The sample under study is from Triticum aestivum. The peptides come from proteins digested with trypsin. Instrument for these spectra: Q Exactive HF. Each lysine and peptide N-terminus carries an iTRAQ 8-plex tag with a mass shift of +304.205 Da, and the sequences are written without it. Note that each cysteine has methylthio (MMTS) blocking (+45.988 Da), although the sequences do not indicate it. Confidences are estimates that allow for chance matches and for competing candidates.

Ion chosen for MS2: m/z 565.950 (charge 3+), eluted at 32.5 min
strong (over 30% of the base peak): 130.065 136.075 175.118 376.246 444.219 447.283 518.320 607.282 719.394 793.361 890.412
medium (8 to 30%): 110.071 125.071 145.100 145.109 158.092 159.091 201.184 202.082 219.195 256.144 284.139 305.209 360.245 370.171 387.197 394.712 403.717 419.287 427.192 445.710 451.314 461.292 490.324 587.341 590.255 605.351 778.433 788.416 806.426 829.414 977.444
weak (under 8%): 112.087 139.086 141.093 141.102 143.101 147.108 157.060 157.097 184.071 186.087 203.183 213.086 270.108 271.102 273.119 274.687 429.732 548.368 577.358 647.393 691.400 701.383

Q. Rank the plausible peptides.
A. AAASNSPWYGPDR
Estimated confidence: firm, 99%

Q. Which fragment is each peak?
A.
  175.12 y1 +R
  387.20 y3 +PD
  444.22 y4 +G
  607.28 y5 +Y
  793.36 y6 +W
  890.41 y7 +P
  445.71 y7++
  977.44 y8 +S
  376.25 b1 +A
  447.28 b2 +A
  518.32 b3 +A
  605.35 b4 +S
  719.39 b5 +N
  806.43 b6 +S
  158.09 y1-NH3
  273.12 y2-NH3
  370.17 y3-NH3
  427.19 y4-NH3
  590.26 y5-NH3
  587.34 b4-H2O
  701.38 b5-H2O
  788.42 b6-H2O
  419.29 a2
  490.32 a3
  577.36 a4
  691.40 a5
  778.43 a6
  184.07 internal-SN-H2O
  202.08 internal-SN
  213.09 internal-PD
  256.14 internal-PW-CO
  270.11 internal-GPD
  284.14 internal-PW
  112.09 R-NH3 immonium
  136.08 Y immonium
  159.09 W immonium
  305.21 cleaved tag

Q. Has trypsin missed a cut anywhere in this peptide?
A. Missed sites: 0.